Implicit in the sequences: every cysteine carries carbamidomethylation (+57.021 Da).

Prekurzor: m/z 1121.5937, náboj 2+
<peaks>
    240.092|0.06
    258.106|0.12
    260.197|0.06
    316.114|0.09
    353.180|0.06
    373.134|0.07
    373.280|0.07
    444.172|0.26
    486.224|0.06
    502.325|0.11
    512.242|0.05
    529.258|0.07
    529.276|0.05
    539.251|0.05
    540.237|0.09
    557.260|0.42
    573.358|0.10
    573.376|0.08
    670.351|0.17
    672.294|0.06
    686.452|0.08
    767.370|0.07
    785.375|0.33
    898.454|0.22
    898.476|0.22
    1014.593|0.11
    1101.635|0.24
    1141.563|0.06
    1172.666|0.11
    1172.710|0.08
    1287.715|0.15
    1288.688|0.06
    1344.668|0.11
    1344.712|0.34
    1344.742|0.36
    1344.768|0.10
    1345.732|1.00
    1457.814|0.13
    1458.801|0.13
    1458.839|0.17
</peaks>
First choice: ADEQILDIGDASAQELAEILK
Reliability: very strong
Modified residues: none
Calculated mass: 2241.1376 Da
Cleavages seen: 14 of 20
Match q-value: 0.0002
Species: Escherichia coli
Precursor neutral mass: 2241.173 Da
Residues whose order the peaks leave open: A1-E3, G9-D10, A13-E15, L20-K21
Ions assigned: 260.197 y2, 373.280 y3, 502.325 y4, 573.358 y5, 686.452 y6, 1014.593 y9, 1101.635 y10, 1172.666 y11, 1344.712 y13, 1457.814 y14, 316.114 b3, 444.172 b4, 557.260 b5, 670.351 b6, 785.375 b7, 898.454 b8, 1141.563 b11, 539.251 b5-H2O, 540.237 b5-NH3, 767.370 b7-H2O, 486.224 internal-DEQI

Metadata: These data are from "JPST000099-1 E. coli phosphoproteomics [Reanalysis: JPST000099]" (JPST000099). Sample from Escherichia coli. The sample: extract: phosphopeptide enrichment. Digestion protease: trypsin. Instrument: TripleTOF 5600.